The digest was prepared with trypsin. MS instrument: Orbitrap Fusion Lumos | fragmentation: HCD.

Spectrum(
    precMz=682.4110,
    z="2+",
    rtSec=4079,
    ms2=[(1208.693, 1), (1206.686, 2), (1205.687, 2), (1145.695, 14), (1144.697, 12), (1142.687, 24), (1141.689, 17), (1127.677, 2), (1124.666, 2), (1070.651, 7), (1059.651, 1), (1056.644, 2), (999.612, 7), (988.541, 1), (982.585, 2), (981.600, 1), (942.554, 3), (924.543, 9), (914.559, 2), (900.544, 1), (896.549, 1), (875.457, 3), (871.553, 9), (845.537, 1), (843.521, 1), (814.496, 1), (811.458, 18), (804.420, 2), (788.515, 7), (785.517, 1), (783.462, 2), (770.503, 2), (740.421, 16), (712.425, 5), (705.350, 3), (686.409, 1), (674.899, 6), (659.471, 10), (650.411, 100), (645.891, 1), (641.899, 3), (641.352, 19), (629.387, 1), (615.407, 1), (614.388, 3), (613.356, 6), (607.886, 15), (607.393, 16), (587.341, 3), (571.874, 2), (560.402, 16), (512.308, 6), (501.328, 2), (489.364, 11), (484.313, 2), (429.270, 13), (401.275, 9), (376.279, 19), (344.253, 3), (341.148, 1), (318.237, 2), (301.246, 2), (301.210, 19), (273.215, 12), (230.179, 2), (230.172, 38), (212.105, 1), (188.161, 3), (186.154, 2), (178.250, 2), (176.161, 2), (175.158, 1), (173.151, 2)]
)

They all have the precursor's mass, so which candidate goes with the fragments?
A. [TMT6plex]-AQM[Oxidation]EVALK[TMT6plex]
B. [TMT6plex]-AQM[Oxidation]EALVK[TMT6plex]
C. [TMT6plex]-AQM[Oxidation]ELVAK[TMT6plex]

The answer is A, [TMT6plex]-AQM[Oxidation]EVALK[TMT6plex]. Matched b and y ions by option: 11 for A, 7 for B and 7 for C.

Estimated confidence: 99%
Peaks accounted for:
650.411,precursor-CH4SO^2
230.172,intact tag
376.279,y1
641.352,b4-CH4SO
301.210,b1
811.458,b6-CH4SO
740.421,b5-CH4SO
560.402,y3
429.270,b2
273.215,a1
489.364,y2
659.471,y4
871.553,y6-CH4SO
401.275,a2
924.543,b7-CH4SO
999.612,y7-CH4SO
788.515,y5
512.308,b3-CH4SO
705.350,b4
875.457,b6
804.420,b5
770.503,y5-H2O
988.541,b7